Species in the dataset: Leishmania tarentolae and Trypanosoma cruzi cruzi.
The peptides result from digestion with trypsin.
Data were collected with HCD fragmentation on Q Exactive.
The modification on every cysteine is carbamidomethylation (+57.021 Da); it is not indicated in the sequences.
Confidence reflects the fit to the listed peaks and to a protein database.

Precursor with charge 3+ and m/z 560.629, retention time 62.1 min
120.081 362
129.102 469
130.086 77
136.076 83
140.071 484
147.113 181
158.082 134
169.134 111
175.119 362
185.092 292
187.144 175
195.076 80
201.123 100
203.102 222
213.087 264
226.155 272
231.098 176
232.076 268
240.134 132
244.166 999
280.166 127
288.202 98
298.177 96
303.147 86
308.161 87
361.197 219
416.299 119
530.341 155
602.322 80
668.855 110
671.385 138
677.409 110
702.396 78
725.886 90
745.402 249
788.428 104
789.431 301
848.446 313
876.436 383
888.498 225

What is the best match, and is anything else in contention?
ETISGRTEEFNKIR [99%]

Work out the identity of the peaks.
{"y1": 175.119, "y2": 288.202, "y3": 416.299, "y4": 530.341, "y5": 677.409, "y11++": 668.855, "b2": 231.098, "y6-NH3": 789.431, "b2-H2O": 213.087, "a2": 203.102, "Imm-F": 120.081}